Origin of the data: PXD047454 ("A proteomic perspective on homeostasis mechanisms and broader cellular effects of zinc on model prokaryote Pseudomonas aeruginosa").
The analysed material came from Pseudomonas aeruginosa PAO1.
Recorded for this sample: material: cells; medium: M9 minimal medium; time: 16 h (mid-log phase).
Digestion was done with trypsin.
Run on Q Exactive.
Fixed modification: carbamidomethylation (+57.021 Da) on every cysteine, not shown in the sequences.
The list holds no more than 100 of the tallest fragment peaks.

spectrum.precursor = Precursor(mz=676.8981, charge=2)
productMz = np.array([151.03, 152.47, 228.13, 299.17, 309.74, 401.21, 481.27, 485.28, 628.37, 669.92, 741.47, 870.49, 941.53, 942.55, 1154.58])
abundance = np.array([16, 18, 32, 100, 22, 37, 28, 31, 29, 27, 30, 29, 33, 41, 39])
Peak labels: b3 at 299.17; y3 at 401.21; y8 at 941.53; b2 at 228.13; y6 at 741.47; y5 at 628.37
Shortlist:
- LNALAEIVKPER (confidence 99%)
Modifications: none
Mass error: -0.5 ppm
Source protein: Ribosome-binding ATPase YchF (ychF, Q9HVC2)
Position in protein: 51-62
Order not shown by the fragments: L1-N2, A5-E6, V8-K9, P10-R12